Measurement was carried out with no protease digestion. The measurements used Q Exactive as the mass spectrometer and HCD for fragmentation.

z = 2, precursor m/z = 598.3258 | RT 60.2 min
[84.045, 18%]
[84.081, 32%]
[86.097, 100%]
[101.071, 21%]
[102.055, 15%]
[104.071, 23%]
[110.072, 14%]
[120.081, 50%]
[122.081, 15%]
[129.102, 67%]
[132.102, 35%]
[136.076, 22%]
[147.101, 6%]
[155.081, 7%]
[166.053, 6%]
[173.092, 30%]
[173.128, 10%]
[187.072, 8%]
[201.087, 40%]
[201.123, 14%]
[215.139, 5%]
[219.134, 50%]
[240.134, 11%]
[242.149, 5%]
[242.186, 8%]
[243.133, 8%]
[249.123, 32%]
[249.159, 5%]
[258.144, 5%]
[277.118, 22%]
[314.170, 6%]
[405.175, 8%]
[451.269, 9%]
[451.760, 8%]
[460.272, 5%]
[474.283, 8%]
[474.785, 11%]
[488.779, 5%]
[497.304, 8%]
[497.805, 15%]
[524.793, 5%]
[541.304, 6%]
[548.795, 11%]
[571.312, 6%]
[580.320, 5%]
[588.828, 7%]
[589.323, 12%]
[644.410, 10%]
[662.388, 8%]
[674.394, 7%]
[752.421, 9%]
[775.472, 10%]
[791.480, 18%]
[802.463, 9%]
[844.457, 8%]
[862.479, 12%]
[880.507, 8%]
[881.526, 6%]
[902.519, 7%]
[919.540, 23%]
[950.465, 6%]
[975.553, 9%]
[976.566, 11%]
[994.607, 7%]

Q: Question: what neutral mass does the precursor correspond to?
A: 1194.637 Da, obtained as 2 × (m/z − 1.00728).

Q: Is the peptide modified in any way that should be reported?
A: No.

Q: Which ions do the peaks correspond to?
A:
ion	m/z
imm L/I	86.097
imm F	120.081
imm K-NH3	84.081
a2	249.123
y7	919.540
b2	277.118
imm Q	101.071
y6	791.480
imm E-H2O	84.045
imm E	102.055
prec-H2O++	589.323
y5	644.410
y7-H2O++	451.269
b3	405.175
y7-NH3++	451.760
y7-NH3	902.519
b7	950.465
y8++	524.793
y7++	460.272

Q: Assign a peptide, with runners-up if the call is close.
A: FEQFLREKV
Match confidence: 0.99
Next best: none
Probably mixed in: AELKEKYISL (2+, m/z 597.34): y1 132.102, b2 201.087, y2 219.134, b3 314.170, b5 571.312, y6 752.421, b8 975.553